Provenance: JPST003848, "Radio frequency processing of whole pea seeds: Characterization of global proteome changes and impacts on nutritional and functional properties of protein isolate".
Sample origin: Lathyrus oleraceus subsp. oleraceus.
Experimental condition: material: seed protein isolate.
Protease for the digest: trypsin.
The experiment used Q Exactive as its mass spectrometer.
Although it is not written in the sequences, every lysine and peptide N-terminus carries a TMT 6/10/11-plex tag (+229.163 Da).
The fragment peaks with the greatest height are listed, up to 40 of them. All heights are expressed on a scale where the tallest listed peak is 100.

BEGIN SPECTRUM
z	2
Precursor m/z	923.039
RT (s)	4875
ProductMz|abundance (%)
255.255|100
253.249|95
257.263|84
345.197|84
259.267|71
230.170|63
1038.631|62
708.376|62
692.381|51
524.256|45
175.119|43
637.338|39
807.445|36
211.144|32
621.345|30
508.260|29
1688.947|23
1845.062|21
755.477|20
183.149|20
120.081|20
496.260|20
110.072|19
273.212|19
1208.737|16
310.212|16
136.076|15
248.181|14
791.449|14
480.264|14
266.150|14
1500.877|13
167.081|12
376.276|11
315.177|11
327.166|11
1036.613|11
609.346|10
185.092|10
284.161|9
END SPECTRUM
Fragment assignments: no assignments
Proposed peptides: unassigned
Measured neutral mass: 1844.063 Da